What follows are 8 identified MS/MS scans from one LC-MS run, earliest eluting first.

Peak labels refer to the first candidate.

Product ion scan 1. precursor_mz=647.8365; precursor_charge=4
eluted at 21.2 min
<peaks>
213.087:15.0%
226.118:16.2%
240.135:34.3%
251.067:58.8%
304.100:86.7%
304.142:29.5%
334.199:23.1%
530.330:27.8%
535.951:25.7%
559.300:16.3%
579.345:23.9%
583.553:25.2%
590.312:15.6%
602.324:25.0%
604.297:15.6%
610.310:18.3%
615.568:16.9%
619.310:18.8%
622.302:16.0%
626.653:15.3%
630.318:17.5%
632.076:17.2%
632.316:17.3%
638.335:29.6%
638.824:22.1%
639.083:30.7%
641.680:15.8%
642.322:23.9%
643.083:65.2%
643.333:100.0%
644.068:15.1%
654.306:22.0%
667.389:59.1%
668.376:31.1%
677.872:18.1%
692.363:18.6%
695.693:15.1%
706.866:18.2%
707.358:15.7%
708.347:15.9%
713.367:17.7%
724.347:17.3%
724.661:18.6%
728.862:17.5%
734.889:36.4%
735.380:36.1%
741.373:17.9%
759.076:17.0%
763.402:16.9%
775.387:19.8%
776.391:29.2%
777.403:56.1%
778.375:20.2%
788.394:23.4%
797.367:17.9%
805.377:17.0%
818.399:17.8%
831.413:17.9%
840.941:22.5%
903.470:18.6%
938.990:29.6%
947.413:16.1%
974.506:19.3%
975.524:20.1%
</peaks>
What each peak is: 530.330 y4, 667.389 y5, 334.199 y5^2, 734.889 y12^2, 535.951 y13^3, 903.470 y15^2, 938.990 y16^2, 974.506 y17^2, 695.693 y18^3, 777.403 y21^3, 668.376 y11-H2O^2, 240.135 b2-H2O, 622.302 b6-H2O, 643.083 parent-H2O^4, 643.333 parent-NH3^4
Ranked matches: {"EKGSTHAASLHDELTNTKHEILR picked at isotope +1": "90%"}

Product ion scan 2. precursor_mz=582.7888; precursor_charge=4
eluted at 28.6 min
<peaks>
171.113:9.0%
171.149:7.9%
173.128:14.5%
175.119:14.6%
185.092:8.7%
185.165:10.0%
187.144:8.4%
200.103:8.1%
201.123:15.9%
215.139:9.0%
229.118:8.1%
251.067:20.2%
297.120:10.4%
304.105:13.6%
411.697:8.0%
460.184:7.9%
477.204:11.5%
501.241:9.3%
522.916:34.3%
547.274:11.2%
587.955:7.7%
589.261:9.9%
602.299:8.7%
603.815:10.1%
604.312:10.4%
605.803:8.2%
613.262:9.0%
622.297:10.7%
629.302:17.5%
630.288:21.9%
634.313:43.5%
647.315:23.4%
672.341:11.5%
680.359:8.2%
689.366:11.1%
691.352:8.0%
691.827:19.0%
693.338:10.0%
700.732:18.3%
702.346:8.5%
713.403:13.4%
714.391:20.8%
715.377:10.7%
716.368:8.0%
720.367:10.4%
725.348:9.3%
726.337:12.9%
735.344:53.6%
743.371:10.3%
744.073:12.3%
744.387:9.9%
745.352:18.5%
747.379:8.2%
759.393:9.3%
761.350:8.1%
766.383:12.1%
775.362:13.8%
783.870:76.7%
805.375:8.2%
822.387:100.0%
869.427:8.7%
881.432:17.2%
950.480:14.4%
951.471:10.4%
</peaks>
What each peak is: 501.241 y3, 822.387 y6, 411.697 y6^2, 950.480 y7, 605.803 y9^2, 634.313 y10^2, 691.827 y11^2, 735.344 y12^2, 783.870 y13^2, 522.916 y13^3, 200.103 b2, 477.204 b4, 647.315 b6, 726.337 y12-H2O^2, 775.362 y13-NH3^2, 297.120 b3-NH3, 460.184 b4-NH3, 629.302 b6-H2O, 630.288 b6-NH3, 743.371 b7-NH3, 171.113 LG internal, 185.092 PS internal
Ranked matches: {"QANYLGIPSDGPYKPSHYRY picked at isotope +2": "99%"}

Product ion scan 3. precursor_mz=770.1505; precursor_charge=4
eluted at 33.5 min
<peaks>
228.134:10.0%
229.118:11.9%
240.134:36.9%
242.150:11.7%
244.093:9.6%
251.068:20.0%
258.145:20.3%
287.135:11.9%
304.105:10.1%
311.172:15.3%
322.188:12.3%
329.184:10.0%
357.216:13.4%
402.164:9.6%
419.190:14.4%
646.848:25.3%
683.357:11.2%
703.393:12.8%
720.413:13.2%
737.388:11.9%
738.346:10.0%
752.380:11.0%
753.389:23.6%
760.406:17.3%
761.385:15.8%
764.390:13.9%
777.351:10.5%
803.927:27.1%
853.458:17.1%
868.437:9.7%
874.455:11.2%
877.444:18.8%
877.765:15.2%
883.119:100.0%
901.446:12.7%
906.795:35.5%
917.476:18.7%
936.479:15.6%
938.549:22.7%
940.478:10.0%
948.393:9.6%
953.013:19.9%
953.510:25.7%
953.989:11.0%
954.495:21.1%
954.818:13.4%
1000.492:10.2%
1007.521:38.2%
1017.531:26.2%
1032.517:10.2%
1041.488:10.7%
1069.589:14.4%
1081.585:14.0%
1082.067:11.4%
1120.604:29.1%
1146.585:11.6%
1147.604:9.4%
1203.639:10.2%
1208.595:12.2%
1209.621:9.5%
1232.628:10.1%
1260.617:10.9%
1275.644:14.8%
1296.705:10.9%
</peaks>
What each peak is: 646.848 y12^2, 703.393 y13^2, 760.406 y14^2, 803.927 y15^2, 853.458 y16^2, 917.476 y17^2, 953.013 y18^2, 1017.531 y19^2, 1081.585 y20^2, 764.390 y21^3, 1275.644 y24^2, 883.119 y25^3, 906.795 y26^3, 258.145 b3, 357.216 b4, 901.446 b27^3, 240.134 b3-H2O, 228.134 LGG internal, 311.172 KEA-H2O internal, 329.184 KEA internal, 953.510 y18^2 iso1
Ranked matches: {"ASVVAPSGDEKEAQVSNLGGGNFAIRFTPR picked at isotope +3": "99%"}

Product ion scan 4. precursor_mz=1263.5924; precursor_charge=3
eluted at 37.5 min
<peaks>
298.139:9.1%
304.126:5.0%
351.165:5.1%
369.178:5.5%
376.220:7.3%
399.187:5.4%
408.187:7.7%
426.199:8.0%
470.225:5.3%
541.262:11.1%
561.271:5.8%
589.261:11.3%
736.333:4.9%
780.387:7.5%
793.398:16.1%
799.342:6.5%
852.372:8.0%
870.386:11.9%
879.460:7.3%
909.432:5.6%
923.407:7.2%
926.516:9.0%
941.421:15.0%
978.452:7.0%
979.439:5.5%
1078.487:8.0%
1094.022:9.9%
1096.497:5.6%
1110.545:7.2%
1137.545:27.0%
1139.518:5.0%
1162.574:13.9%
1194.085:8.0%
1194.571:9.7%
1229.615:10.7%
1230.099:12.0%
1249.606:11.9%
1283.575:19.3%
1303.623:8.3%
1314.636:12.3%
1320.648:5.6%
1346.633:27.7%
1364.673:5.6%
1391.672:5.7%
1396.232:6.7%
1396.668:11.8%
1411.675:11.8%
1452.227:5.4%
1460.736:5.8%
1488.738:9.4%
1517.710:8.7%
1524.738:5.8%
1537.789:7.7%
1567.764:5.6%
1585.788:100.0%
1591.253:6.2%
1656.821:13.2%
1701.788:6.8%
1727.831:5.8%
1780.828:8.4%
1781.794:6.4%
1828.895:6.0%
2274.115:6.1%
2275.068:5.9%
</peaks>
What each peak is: 376.220 y3, 780.387 y6, 909.432 y7, 1139.518 y9, 1283.575 y11, 1411.675 y12, 1524.738 y13, 1094.022 y21^2, 2274.115 y22, 1137.545 y22^2, 1194.085 y23^2, 1229.615 y24^2, 1346.633 y26^2, 1517.710 y29^2, 1591.253 y30^2, 1096.497 b10, 1314.636 y26-CH4SO^2, 369.178 b4-H2O, 426.199 b5-H2O, 589.261 b6-H2O, 736.333 b7-H2O, 1078.487 b10-H2O
Ranked matches: {"EVGTGYFDQVSM(ox)AISGGTSSTTALKGSTEEEQFTQK picked at isotope +1": "90%"}

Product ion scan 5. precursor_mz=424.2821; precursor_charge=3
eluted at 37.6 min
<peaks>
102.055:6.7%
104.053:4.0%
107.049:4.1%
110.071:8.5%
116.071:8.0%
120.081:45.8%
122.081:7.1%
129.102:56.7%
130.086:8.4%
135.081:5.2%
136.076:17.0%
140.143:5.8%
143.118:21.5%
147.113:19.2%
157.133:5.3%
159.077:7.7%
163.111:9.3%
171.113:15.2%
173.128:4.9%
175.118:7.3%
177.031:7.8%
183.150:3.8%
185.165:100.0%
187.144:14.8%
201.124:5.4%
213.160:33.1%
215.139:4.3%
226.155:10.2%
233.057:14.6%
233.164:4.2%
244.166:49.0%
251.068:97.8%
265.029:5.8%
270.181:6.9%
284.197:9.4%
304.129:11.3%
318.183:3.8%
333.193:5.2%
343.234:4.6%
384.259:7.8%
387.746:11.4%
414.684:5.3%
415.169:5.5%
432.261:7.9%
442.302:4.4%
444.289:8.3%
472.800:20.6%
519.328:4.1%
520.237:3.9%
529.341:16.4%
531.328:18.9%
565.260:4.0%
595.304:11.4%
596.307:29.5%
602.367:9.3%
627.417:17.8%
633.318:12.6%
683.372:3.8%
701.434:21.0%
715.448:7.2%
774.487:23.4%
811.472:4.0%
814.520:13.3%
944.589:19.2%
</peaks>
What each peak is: 147.113 y1, 244.166 y2, 343.234 y3, 442.302 y4, 627.417 y6, 774.487 y7, 387.746 y7^2, 444.289 y8^2, 944.589 y9, 472.800 y9^2, 529.341 y10^2, 213.160 b2, 129.102 y1-H2O, 130.086 y1-NH3, 226.155 y2-H2O, 185.165 a2, 143.118 IG-CO internal, 171.113 IG internal, 270.181 VIG internal, 284.197 IGL internal, 318.183 GLF internal, 333.193 FGK internal, 384.259 GKVV internal, 432.261 FGKV internal, 120.081 immonium F
Ranked matches: {"IVIGLFGKVVPK picked at isotope +1": "99%"}

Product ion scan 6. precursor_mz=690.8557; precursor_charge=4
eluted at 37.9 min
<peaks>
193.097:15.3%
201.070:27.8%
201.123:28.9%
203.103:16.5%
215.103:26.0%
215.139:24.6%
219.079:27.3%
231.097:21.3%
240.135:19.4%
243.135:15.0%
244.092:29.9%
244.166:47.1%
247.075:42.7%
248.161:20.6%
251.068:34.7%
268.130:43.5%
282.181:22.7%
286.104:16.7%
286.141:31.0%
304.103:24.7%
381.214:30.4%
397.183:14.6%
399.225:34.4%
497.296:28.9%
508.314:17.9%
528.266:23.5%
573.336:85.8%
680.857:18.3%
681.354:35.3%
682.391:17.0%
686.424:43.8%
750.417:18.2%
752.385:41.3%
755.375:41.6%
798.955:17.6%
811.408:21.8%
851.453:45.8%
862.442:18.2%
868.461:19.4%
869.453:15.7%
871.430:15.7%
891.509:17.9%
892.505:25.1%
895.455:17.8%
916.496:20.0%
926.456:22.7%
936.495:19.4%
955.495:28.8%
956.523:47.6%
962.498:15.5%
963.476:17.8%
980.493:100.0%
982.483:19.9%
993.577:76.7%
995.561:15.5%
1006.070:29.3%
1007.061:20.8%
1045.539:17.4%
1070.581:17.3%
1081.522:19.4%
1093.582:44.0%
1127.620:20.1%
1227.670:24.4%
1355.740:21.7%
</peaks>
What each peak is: 244.166 y2, 682.391 y5, 993.577 y8, 497.296 y8^2, 1227.670 y10, 1355.740 y11, 798.955 y13^2, 956.523 y16^2, 1006.070 y17^2, 1070.581 y18^2, 1127.620 y19^2, 247.075 b2, 219.079 a2, 750.417 PTLKYF internal
Ranked matches: {"MDSTANEVESVKIQSFPTLKYFPK picked at isotope +1": "90%"}

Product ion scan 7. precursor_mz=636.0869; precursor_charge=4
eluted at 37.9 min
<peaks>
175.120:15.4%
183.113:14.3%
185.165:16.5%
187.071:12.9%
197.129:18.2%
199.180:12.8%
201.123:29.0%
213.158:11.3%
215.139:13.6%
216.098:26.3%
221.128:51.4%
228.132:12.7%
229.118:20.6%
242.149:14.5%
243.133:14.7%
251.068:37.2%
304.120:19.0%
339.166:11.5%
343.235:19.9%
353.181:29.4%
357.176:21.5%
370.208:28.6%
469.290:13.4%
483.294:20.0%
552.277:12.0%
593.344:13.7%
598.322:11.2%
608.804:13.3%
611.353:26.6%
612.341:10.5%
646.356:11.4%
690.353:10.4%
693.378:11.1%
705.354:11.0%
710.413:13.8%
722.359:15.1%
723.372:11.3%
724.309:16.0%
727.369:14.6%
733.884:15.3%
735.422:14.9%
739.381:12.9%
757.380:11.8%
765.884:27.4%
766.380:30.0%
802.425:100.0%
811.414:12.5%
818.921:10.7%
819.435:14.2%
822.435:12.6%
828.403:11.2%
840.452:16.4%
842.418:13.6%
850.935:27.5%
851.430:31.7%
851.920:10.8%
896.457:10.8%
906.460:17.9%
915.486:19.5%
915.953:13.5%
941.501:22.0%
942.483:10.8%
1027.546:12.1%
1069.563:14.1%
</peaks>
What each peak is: 469.290 y4, 598.322 y5, 727.369 y6, 243.133 y6^3, 840.452 y7, 941.501 y8, 1069.563 y9, 608.804 y10^2, 722.359 y12^2, 765.884 y13^2, 822.435 y14^2, 850.935 y15^2, 242.149 b2, 370.208 b3, 483.294 b4, 611.353 b5, 710.413 b6, 733.884 y13-CH4SO^2, 757.380 y13-NH3^2, 842.418 y15-NH3^2, 906.460 y16-H2O^2, 353.181 b3-NH3, 593.344 b5-H2O, 339.166 QVE-H2O internal, 357.176 QVE internal, 766.380 y13^2 iso1, 851.430 y15^2 iso1
Ranked matches: {"QLQLQVEGLSNLM(ox)QTLEEHKGK picked at isotope +2": "98%"}

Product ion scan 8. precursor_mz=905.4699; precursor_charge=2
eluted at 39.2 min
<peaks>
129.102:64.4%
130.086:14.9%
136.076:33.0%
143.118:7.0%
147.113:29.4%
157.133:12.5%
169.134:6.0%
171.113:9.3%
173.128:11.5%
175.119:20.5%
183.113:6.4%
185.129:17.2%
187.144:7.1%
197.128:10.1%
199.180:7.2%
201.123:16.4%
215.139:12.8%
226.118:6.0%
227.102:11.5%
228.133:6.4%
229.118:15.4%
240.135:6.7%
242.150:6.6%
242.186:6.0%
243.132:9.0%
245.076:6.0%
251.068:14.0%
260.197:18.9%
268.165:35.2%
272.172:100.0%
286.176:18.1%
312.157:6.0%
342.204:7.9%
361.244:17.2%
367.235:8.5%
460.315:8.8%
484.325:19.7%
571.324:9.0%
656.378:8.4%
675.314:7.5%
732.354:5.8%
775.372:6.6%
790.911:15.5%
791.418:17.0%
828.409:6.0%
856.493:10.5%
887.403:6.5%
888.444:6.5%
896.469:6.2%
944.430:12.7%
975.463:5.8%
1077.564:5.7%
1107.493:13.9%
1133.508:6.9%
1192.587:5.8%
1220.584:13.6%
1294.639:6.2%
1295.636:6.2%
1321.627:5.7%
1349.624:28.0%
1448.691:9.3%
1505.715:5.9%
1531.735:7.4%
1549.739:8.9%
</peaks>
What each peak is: 147.113 y1, 260.197 y2, 361.244 y3, 460.315 y4, 790.911 y13^2, 229.118 b2, 342.204 b3, 732.354 b6, 944.430 b8, 1107.493 b9, 1220.584 b10, 1349.624 b11, 675.314 b11^2, 1448.691 b12, 1549.739 b13, 775.372 b13^2, 129.102 y1-H2O, 130.086 y1-NH3, 242.186 y2-H2O, 1531.735 b13-H2O, 201.123 a2, 1192.587 a10, 1321.627 a11, 136.076 immonium Y, 791.418 y13^2 iso1
Ranked matches: {"IDIMCRPDYIEVTLK picked at isotope +1": "90%"}

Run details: Organism(s): Pocillopora acuta. Sample details: material: whole larvae (pool of 10); time: planula larva. The sample was digested using trypsin. Acquisition details: instrument Q Exactive HF, fragmentation HCD.